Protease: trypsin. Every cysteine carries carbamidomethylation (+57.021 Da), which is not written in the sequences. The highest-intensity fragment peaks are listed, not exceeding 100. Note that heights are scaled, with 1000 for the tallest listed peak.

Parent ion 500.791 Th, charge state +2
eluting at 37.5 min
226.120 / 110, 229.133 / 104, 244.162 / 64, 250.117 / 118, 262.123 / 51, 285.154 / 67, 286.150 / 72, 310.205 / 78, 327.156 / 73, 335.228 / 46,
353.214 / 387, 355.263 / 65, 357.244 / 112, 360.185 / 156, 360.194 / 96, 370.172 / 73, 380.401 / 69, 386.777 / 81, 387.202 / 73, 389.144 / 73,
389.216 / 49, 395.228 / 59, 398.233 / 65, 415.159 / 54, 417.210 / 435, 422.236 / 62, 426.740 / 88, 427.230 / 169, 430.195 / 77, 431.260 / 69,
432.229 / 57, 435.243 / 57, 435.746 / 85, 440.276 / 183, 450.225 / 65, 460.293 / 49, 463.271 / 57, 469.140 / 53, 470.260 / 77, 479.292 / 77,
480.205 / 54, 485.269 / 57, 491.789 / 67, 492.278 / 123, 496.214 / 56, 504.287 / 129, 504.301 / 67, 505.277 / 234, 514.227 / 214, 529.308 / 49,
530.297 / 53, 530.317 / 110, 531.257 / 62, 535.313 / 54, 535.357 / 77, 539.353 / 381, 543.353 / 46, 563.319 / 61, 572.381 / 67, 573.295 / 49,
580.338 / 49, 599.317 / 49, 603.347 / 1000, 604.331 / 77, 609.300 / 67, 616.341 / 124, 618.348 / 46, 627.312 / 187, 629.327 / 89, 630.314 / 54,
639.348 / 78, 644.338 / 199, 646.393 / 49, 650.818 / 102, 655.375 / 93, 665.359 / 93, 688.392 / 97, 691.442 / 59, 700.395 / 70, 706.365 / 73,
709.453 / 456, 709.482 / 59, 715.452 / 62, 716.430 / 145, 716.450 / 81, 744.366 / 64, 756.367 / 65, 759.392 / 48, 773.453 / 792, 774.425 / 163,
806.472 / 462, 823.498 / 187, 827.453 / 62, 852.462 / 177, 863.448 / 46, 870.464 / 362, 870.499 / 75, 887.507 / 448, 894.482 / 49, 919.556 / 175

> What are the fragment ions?
244.162  y2
285.154  b3
357.244  y3
360.194  int LVM[Oxidation]
398.233  b4
417.210  int GLVM[Oxidation]
435.746  y8-NH3++
479.292  b5-H2O
491.789  precursor-H2O++
492.278  precursor-NH3++
504.287  y4
539.353  y5-CH4SO
580.338  b6-CH4SO
603.347  y5
616.341  a6
627.312  b6-NH3
644.338  b6
709.453  y7-CH4SO
716.430  y6
773.453  y7
823.498  y8-CH4SO
870.464  y8-NH3
887.507  y8

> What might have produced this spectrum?
INGLVM[Oxidation]LPK
Confidence in the match: near certain, 99%
Other possibilities: none

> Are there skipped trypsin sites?
The peptide contains none.

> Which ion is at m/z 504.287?
At m/z 504.287 the ion is y4, which denotes the last 4 residues (MLPK), charge 1+.

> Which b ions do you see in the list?
b3, b4 and b6.

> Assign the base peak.
The identity of the m/z 603.347 peak is y5: the last 5 residues (VMLPK), charge 1+.